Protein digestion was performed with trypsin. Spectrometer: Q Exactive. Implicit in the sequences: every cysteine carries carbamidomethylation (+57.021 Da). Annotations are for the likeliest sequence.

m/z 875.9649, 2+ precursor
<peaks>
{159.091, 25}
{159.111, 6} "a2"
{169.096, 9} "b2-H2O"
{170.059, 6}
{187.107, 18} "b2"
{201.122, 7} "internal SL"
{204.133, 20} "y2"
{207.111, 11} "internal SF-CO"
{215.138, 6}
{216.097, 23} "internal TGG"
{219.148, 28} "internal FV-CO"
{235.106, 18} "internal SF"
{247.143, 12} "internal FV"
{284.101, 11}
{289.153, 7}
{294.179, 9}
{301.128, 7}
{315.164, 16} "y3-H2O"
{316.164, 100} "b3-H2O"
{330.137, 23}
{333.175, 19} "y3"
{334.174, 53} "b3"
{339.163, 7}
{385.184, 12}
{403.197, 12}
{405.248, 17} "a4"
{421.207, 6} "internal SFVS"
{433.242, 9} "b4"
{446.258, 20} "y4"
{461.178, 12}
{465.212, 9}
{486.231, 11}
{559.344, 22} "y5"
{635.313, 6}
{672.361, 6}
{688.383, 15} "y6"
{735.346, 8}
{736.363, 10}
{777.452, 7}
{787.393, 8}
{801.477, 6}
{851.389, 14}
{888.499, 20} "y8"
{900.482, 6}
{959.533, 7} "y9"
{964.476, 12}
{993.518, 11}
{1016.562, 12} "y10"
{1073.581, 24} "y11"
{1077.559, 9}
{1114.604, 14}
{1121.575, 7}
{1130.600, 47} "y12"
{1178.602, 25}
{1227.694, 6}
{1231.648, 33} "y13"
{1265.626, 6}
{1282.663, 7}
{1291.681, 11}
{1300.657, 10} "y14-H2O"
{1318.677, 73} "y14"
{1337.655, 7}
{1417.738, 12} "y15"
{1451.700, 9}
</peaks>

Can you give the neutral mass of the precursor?
The neutral mass is 1749.915 Da, from (m/z − 1.00728) × 2.

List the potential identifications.
VSFVSTGGGASLELLEGK
Confidence: secure, 99%